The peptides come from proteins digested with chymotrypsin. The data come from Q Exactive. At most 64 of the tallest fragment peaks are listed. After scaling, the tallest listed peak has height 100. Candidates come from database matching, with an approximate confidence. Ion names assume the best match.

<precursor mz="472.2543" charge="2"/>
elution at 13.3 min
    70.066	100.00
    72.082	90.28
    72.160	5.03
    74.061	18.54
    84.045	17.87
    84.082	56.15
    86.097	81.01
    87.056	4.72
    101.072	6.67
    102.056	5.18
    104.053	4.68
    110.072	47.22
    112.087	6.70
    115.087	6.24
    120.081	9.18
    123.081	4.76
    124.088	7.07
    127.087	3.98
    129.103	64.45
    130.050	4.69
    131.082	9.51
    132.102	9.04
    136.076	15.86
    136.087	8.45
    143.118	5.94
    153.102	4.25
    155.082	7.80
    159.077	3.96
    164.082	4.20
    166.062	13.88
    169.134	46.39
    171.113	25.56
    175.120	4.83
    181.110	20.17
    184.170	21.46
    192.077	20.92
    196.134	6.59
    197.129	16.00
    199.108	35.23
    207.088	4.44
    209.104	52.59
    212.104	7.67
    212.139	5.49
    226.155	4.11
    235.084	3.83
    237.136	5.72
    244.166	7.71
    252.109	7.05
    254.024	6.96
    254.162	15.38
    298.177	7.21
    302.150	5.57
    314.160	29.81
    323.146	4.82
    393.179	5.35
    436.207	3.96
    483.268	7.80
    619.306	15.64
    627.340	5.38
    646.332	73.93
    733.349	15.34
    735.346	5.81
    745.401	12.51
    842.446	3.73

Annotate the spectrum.
y3 393.179, y5 646.332, y6 745.401, y7 842.446, b2 199.108, b3 298.177, a1 74.061, a2 171.113, immonium P 70.066, immonium V 72.082, immonium N 87.056, immonium R-NH3 112.087, immonium Y 136.076

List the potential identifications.
TPVPRPNY (prob. 0.90)

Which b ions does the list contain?
b2 and b3.

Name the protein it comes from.
1,4-alpha-glucan branching enzyme GlgB (glgB, A0A0K2GH17), residues 574 to 581.

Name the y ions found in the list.
y3, y5, y6 and y7.

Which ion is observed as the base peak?
The signal at m/z 70.066 is annotated immonium P: the immonium ion of proline.